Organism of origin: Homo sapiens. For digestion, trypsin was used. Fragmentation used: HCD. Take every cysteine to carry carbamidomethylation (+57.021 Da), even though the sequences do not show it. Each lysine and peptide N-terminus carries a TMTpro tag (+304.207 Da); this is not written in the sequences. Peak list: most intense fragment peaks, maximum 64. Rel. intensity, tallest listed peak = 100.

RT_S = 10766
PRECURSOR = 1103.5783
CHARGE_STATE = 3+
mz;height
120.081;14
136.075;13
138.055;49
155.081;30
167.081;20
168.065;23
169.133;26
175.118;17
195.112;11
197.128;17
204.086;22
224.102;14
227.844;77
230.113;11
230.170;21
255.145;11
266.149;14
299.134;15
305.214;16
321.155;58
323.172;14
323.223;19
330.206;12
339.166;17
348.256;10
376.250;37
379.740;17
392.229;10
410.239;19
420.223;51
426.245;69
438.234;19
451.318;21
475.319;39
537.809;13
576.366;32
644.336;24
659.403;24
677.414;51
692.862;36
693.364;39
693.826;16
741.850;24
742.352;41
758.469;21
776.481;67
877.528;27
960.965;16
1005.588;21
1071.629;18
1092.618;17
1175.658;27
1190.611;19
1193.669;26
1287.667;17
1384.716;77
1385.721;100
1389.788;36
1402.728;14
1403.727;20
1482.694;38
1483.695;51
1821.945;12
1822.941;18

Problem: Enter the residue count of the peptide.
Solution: Its length is 29 residues.

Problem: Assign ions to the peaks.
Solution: y1 +R = 175.118, y4 +PGP = 426.245, y13 = 1482.694, y13++ = 741.850, b1 +A = 376.250, b2 +V = 475.319, b3 +T = 576.366, b4 +T = 677.414, b5 +V = 776.481, b6 +T = 877.528, b7 +Q = 1005.588, b8 +S = 1092.618, b9 +T = 1193.669, b11 +PV = 1389.788, y2-NH3 = 255.145, y11-H3PO4 = 1190.611, y12-H3PO4 = 1287.667, y12-H3PO4++ = 644.336, y13-H3PO4 = 1384.716, y13-H3PO4++ = 692.862, y18-H3PO4 = 1821.945, b4-H2O = 659.403, b5-H2O = 758.469, b9-H2O = 1175.658, a1 = 348.256, internal PG = 155.081, internal PV-CO = 169.133, internal PP = 195.112, internal PV = 197.128, internal TQ = 230.113, internal PGPS = 339.166, internal PGPSV = 438.234, intact tag = 305.214, y13-H3PO4++ isotope = 693.364, y13++ isotope = 742.352, y13-H3PO4 isotope = 1385.721, y13 isotope = 1483.695, y18-H3PO4 isotope = 1822.941

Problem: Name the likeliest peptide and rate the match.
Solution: AVTTVTQSTPVPGPSVPPPEELQVS(ph)PGPR
Match confidence: 0.99
Runners-up: none found

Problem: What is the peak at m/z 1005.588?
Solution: Identity of m/z 1005.588: b7 - the first 7 residues (AVTTVTQ), charge 1+.

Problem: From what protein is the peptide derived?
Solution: Host cell factor 1 (HCFC1, P51610), residues 1483 to 1511.